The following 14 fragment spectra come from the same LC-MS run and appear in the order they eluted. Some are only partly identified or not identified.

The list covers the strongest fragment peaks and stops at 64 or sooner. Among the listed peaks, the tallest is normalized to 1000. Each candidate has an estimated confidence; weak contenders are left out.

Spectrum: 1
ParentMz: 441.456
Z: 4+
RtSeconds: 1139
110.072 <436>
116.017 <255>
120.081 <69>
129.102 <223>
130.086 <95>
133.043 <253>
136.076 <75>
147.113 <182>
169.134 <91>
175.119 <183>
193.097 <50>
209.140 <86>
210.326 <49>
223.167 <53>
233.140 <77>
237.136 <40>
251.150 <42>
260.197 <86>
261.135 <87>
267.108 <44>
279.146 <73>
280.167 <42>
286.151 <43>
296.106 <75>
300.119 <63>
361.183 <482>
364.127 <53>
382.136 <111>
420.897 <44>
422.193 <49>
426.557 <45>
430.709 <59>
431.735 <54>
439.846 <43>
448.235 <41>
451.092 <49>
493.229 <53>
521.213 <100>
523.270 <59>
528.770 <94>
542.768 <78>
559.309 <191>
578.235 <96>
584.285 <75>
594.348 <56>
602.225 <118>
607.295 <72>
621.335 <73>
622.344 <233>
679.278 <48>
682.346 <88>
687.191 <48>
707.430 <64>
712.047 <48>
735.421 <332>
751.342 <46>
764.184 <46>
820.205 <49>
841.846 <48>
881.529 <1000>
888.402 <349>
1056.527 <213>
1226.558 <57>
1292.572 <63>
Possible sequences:
#1 (cam)-C(cam)YKLEHPVTGC(cam)GER (prob. 0.45)
#2 C(cam)YK(cam)LEHPVTGC(cam)GER (prob. 0.15)
#3 C(cam)YKLE(cam)HPVTGC(cam)GER (prob. 0.10)
#4 something else (prob. 0.30)
The fragments leave the site open.
Peak labels (top candidate): 110.072 -> imm(H) | 133.043 -> imm(C(cam)) | 136.076 -> imm(Y) | 175.119 -> y(1) | 286.151 -> y(2)-H2O | 361.183 -> y(3) | 493.229 -> b(7)++ | 521.213 -> y(4) | 542.768 -> b(8)++ | 578.235 -> y(5) | 584.285 -> b(9)-H2O++ | 679.278 -> y(6) | 751.342 -> b(5) | 888.402 -> b(6)

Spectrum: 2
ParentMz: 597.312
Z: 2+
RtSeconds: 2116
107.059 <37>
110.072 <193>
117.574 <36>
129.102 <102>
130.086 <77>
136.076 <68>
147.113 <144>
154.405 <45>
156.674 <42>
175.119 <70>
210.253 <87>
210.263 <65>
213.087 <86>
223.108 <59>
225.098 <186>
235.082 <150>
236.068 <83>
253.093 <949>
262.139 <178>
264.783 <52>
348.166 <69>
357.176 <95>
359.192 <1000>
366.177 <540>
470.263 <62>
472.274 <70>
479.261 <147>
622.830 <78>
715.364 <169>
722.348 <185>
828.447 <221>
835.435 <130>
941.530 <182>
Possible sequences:
#1 DHLIN(deam)QIPDK (prob. 0.90)
#2 DHLINQ(deam)IPDK (prob. 0.10)
The fragments leave the site open.
Peak labels (top candidate): 110.072 -> imm(H) | 129.102 -> y(1)-H2O | 130.086 -> y(1)-NH3 | 147.113 -> y(1) | 213.087 -> internal PD | 225.098 -> a(2) | 235.082 -> b(2)-H2O | 253.093 -> b(2) | 262.139 -> y(2) | 348.166 -> b(3)-H2O | 357.176 -> internal IN(deam)Q | 359.192 -> y(3) | 366.177 -> b(3) | 470.263 -> internal LIN(deam)Q | 472.274 -> y(4) | 479.261 -> b(4) | 715.364 -> y(6) | 722.348 -> b(6) | 828.447 -> y(7) | 835.435 -> b(7) | 941.530 -> y(8)

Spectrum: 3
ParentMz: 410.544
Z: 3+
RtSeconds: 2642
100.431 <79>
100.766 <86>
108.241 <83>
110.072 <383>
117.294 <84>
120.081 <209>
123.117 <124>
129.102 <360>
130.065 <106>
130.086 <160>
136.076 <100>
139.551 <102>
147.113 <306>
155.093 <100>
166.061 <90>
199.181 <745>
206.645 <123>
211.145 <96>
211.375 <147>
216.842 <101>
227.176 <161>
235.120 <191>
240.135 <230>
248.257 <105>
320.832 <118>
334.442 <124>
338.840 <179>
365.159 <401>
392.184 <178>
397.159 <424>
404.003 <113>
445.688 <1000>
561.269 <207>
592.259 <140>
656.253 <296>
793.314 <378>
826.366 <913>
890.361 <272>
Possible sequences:
#1 IIIPHMC(cam)W(diox)K (prob. 0.60)
#2 IIIPHM(diox)C(cam)WK (prob. 0.30)
The fragments leave the site open.
Protein's organism: Apis mellifera
Peak labels (top candidate): 110.072 -> imm(H) | 129.102 -> y(1)-H2O | 130.086 -> y(1)-NH3 | 147.113 -> y(1) | 199.181 -> a(2) | 211.145 -> internal IP | 227.176 -> b(2) | 235.120 -> internal PH | 397.159 -> y(5)++ | 445.688 -> y(6)++ | 656.253 -> y(4) | 793.314 -> y(5) | 890.361 -> y(6)

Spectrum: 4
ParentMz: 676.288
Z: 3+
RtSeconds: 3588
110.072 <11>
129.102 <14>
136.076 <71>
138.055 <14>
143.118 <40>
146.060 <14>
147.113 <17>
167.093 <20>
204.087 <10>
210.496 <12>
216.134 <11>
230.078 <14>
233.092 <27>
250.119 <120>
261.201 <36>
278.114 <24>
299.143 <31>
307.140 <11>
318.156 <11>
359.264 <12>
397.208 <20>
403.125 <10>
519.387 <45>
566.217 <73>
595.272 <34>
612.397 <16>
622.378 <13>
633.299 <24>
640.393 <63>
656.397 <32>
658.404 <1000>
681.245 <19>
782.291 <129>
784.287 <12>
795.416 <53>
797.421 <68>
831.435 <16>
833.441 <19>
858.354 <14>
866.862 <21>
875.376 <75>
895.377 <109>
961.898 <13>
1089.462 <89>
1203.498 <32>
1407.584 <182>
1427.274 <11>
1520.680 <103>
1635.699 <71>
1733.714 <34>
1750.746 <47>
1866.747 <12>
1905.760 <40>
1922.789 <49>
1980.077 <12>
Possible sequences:
#1 NYNDLGFNH(cam)ITDAC(cam)C(cam)R (prob. 0.90)
Protein's organism: Apis mellifera
Peak labels: 110.072 -> imm(H) | 136.076 -> imm(Y) | 250.119 -> a(2) | 278.114 -> b(2) | 566.217 -> y(4) | 681.245 -> y(5) | 782.291 -> y(6) | 866.862 -> y(14)-NH3++ | 875.376 -> y(14)++ | 895.377 -> y(7) | 1089.462 -> y(8) | 1203.498 -> y(9) | 1407.584 -> y(11) | 1520.680 -> y(12) | 1635.699 -> y(13)

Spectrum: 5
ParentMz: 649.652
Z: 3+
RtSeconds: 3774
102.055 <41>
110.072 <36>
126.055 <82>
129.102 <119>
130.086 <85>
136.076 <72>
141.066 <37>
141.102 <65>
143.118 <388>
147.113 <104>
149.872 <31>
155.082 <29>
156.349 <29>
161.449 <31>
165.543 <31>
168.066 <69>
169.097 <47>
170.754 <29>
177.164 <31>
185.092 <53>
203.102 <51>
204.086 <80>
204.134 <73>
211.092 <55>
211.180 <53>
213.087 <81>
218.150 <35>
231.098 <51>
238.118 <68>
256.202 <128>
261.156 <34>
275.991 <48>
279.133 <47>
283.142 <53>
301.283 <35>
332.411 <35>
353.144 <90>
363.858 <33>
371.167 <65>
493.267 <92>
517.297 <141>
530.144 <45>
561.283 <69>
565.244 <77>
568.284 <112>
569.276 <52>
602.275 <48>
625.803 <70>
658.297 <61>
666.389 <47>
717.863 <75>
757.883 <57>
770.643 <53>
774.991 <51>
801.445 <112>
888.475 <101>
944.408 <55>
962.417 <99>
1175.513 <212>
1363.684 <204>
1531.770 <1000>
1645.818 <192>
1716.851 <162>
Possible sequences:
#1 ETANPALEGGPSGGGIGELAK + a sodium ion in place of a proton (+21.982 Da) (site open) (prob. 0.90)
Protein's organism: Apis mellifera
Peak labels: 102.055 -> a(1) | 129.102 -> y(1)-H2O | 130.086 -> y(1)-NH3 | 141.102 -> internal PA-CO | 147.113 -> y(1) | 155.082 -> internal GP | 169.097 -> internal PA | 185.092 -> internal PS | 203.102 -> a(2) | 213.087 -> b(2)-H2O | 218.150 -> y(2) | 231.098 -> b(2) | 283.142 -> internal ANP | 493.267 -> y(11)++ | 517.297 -> y(5) | 625.803 -> y(14)++ | 717.863 -> y(16)++ | 757.883 -> y(17)-NH3++ | 801.445 -> y(9) | 888.475 -> y(10) | 944.408 -> b(10)-H2O | 962.417 -> b(10) | 1363.684 -> y(15) | 1531.770 -> y(17) | 1645.818 -> y(18) | 1716.851 -> y(19)

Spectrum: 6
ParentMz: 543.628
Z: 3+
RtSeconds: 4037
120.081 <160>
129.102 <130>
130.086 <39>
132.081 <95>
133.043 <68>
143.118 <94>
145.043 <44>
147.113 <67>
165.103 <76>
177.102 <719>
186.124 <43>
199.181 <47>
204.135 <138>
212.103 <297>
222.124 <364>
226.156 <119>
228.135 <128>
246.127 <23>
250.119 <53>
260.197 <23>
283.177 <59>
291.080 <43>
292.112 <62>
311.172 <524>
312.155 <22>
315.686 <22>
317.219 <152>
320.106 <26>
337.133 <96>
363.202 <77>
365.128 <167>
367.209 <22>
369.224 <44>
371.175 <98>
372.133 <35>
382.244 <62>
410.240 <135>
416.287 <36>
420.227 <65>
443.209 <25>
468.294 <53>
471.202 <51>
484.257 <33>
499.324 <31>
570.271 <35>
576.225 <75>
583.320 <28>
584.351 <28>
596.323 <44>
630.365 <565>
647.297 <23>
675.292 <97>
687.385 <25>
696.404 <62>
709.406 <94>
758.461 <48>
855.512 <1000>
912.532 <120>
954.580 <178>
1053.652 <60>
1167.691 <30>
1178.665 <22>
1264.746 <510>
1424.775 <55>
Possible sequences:
#1 (cam)-FC(cam)PNVVPKPLC(cam)IK (prob. 0.85)
#2 something else (prob. 0.15)
Protein's organism: Apis mellifera
Peak labels: 120.081 -> imm(F) | 129.102 -> y(1)-H2O | 130.086 -> y(1)-NH3 | 133.043 -> imm(C(cam)) | 147.113 -> y(1) | 177.102 -> a(1) | 212.103 -> internal PN | 226.156 -> internal PK | 260.197 -> y(2) | 311.172 -> internal PNV | 315.686 -> y(5)++ | 337.133 -> a(2) | 365.128 -> b(2) | 371.175 -> internal PLC(cam) | 372.133 -> internal C(cam)PN | 410.240 -> internal PNVV | 420.227 -> y(3) | 471.202 -> internal C(cam)PNV | 484.257 -> internal PLC(cam)I | 576.225 -> b(4) | 584.351 -> y(10)++ | 596.323 -> b(10)-H2O++ | 630.365 -> y(5) | 647.297 -> a(5) | 675.292 -> b(5) | 709.406 -> internal PKPLC(cam)I | 758.461 -> y(6) | 855.512 -> y(7) | 954.580 -> y(8) | 1053.652 -> y(9) | 1167.691 -> y(10) | 1264.746 -> y(11) | 1424.775 -> y(12)

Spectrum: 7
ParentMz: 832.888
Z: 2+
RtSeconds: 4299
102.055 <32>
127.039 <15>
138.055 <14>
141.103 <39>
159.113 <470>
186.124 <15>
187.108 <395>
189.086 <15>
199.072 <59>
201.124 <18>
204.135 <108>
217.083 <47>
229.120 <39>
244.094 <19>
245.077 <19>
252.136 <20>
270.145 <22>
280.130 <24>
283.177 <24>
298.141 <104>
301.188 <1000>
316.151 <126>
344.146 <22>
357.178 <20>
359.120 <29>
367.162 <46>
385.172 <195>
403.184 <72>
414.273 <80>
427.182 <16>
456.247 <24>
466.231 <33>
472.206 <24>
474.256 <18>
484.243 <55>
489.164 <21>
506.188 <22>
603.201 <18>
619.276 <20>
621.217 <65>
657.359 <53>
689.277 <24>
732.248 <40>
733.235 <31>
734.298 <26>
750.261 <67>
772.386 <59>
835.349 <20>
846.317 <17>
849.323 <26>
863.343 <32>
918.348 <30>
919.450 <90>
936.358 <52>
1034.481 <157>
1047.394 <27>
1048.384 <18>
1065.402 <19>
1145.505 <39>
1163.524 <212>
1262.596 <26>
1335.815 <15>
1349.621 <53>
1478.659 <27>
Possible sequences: not identified

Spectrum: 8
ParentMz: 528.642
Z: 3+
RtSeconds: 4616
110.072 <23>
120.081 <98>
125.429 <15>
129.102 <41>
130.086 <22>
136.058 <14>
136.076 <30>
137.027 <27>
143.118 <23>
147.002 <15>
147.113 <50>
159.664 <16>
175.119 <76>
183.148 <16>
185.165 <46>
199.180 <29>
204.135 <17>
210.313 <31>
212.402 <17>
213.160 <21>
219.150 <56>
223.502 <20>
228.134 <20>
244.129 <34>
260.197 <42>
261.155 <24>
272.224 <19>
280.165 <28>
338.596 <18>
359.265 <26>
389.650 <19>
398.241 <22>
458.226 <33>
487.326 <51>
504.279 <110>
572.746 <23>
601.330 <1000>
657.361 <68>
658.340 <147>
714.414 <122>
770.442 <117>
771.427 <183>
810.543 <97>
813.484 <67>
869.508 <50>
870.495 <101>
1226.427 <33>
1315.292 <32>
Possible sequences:
#1 KN(deam)VDTVLVLPSIER (prob. 0.90)
Peak labels: 175.119 -> y(1) | 185.165 -> internal VL-CO | 213.160 -> internal VL | 244.129 -> b(2) | 398.241 -> y(7)-H2O++ | 458.226 -> b(4) | 504.279 -> y(4) | 601.330 -> y(5) | 658.340 -> b(6) | 714.414 -> y(6) | 771.427 -> b(7) | 813.484 -> y(7) | 870.495 -> b(8)

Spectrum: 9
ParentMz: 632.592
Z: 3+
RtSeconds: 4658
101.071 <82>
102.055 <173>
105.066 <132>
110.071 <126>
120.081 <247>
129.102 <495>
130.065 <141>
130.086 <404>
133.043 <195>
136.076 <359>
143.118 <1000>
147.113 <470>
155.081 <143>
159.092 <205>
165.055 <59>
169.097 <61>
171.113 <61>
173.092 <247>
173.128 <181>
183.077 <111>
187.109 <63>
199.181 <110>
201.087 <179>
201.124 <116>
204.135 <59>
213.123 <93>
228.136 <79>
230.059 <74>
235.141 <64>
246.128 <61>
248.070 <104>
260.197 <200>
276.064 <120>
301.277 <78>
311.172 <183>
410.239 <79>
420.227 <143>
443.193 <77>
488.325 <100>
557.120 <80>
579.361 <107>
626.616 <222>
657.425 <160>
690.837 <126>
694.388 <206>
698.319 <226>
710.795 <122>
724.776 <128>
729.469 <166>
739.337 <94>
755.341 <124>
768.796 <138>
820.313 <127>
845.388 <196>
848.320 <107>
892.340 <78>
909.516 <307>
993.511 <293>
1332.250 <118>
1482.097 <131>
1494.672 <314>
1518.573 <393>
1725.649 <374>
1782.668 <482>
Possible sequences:
#1 LSC(cam)DC(cam)DDK(cam)FYDC(cam)LK (prob. 0.30)
#2 LSC(cam)DC(cam)D(cam)DKFYDC(cam)LK (prob. 0.20)
#3 LSC(cam)DC(cam)DD(cam)KFYDC(cam)LK (prob. 0.20)
#4 something else (prob. 0.30)
The fragments leave the site open.
Peak labels (top candidate): 120.081 -> imm(F) | 129.102 -> y(1)-H2O | 130.086 -> y(1)-NH3 | 133.043 -> imm(C(cam)) | 136.076 -> imm(Y) | 147.113 -> y(1) | 173.128 -> a(2) | 201.124 -> b(2) | 260.197 -> y(2) | 420.227 -> y(3) | 698.319 -> y(5) | 710.795 -> y(10)++ | 845.388 -> y(6) | 848.320 -> y(12)++ | 1782.668 -> y(13)

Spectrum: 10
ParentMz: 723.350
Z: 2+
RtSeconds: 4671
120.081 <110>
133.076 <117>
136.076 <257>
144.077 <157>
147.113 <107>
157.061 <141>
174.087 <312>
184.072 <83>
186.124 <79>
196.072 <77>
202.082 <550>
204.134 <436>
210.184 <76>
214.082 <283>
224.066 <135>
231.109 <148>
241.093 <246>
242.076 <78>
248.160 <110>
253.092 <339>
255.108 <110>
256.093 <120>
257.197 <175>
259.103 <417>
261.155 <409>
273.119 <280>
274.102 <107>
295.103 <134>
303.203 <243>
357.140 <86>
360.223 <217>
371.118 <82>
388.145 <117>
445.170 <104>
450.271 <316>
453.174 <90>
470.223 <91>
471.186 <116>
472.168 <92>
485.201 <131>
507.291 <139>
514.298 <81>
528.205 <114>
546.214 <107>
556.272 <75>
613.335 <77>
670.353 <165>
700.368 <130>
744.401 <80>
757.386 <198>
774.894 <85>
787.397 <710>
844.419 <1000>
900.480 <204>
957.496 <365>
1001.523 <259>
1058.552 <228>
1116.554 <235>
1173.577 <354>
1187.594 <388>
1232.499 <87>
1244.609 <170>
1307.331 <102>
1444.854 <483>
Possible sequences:
#1 NSADTISSYFVGK(cam) (prob. 0.35)
#2 NSAD(cam)TISSYFVGK (prob. 0.20)
#3 something else (prob. 0.45)
The fragments leave the site open.
Peak labels (top candidate): 120.081 -> imm(F) | 136.076 -> imm(Y) | 174.087 -> a(2) | 184.072 -> b(2)-H2O | 186.124 -> y(1)-H2O | 202.082 -> b(2) | 204.134 -> y(1) | 255.108 -> b(3)-H2O | 256.093 -> b(3)-NH3 | 261.155 -> y(2) | 273.119 -> b(3) | 274.102 -> internal SAD | 360.223 -> y(3) | 371.118 -> b(4)-NH3 | 388.145 -> b(4) | 471.186 -> b(5)-H2O | 472.168 -> b(5)-NH3 | 485.201 -> internal SSYF | 507.291 -> y(4) | 670.353 -> y(5) | 757.386 -> y(6) | 844.419 -> y(7) | 957.496 -> y(8) | 1058.552 -> y(9) | 1173.577 -> y(10) | 1244.609 -> y(11)

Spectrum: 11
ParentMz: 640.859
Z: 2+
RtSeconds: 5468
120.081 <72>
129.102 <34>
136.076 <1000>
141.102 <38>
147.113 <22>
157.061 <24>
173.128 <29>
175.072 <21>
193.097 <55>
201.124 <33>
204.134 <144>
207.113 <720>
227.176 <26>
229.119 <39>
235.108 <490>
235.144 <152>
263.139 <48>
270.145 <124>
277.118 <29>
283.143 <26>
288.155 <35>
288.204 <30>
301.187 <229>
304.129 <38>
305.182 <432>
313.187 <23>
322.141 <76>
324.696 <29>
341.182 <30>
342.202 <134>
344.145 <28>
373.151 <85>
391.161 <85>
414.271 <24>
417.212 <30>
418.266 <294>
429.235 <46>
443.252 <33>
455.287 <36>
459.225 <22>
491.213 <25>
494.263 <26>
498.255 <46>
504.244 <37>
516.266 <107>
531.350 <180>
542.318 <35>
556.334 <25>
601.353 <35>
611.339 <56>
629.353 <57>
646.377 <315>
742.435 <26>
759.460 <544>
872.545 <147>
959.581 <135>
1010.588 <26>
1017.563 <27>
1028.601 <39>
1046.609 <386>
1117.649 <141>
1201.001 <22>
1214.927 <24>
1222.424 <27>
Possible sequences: no reliable match

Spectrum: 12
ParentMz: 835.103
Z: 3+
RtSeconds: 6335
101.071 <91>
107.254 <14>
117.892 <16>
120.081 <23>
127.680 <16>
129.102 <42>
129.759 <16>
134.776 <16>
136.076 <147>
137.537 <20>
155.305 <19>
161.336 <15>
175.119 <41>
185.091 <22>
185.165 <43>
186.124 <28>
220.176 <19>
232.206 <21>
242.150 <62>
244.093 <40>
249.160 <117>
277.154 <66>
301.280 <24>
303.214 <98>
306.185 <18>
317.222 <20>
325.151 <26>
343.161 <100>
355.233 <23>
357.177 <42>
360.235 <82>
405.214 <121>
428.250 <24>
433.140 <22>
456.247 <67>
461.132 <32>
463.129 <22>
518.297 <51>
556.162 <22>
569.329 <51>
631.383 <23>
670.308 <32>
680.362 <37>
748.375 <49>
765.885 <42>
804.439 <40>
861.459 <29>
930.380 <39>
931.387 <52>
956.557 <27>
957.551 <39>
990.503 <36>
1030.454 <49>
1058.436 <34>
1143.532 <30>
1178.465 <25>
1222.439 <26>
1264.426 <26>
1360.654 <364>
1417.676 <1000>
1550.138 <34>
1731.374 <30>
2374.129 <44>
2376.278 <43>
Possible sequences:
#1 YLQLIENVIPSNEELIC(cam)DK(cam)R (prob. 0.45)
#2 YLQLIENVIPSNEELIC(cam)D(cam)KR (prob. 0.25)
#3 something else (prob. 0.30)
The fragments leave the site open.
Peak labels (top candidate): 101.071 -> imm(Q) | 136.076 -> imm(Y) | 175.119 -> y(1) | 185.091 -> internal PS | 242.150 -> internal LQ | 244.093 -> internal EN | 249.160 -> a(2) | 277.154 -> b(2) | 325.151 -> internal ENV-H2O | 343.161 -> internal ENV | 355.233 -> internal LQL | 357.177 -> internal IEN | 360.235 -> y(2) | 405.214 -> b(3) | 456.247 -> internal IENV | 518.297 -> b(4) | 631.383 -> b(5) | 670.308 -> internal PSNEEL | 748.375 -> y(5) | 765.885 -> y(12)++ | 861.459 -> y(6) | 990.503 -> y(7) | 1417.676 -> y(11)

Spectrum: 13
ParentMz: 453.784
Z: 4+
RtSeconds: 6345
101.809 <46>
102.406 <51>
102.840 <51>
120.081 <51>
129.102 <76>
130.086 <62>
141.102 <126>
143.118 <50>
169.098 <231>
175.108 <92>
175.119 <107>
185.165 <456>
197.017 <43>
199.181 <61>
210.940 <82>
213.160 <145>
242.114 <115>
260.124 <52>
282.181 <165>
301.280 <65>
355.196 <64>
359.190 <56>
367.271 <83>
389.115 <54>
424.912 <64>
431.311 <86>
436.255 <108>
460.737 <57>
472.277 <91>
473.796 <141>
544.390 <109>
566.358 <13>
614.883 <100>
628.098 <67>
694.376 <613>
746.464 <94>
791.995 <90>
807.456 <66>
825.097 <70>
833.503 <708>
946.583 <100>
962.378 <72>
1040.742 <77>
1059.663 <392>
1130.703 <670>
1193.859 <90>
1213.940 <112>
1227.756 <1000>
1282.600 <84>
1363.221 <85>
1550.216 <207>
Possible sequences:
#1 VLTTGLPALISW(ox)IKRK (prob. 0.75)
#2 something else (prob. 0.25)
Peak labels: 129.102 -> y(1)-H2O | 130.086 -> y(1)-NH3 | 141.102 -> internal PA-CO | 169.098 -> internal PA | 185.165 -> a(2) | 213.160 -> b(2) | 242.114 -> internal TTG-H2O | 260.124 -> internal TTG | 282.181 -> internal LPA | 431.311 -> y(3) | 472.277 -> b(5) | 473.796 -> y(7)++ | 544.390 -> y(4) | 746.464 -> y(5) | 833.503 -> y(6) | 946.583 -> y(7) | 1059.663 -> y(8) | 1130.703 -> y(9) | 1227.756 -> y(10)

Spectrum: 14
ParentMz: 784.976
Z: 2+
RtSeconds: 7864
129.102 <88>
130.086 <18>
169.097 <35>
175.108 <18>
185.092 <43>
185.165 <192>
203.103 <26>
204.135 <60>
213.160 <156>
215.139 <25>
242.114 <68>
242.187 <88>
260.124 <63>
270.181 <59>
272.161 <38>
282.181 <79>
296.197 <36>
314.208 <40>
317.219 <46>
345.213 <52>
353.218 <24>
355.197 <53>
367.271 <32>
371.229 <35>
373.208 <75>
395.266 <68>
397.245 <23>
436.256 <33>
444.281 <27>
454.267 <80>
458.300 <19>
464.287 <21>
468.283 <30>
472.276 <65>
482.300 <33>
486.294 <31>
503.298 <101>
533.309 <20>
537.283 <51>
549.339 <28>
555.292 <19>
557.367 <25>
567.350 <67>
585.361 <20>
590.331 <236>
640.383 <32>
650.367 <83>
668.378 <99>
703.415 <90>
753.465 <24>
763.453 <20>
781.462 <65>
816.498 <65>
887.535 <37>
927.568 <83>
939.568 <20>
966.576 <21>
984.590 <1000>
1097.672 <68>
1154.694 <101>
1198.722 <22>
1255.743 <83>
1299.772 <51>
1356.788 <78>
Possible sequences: none found

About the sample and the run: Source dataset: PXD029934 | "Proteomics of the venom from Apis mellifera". This one is from Apis mellifera. Conditions of this sample: material: crude venom. Peptides were generated by digestion with trypsin. Acquisition instrument: Q Exactive HF-X.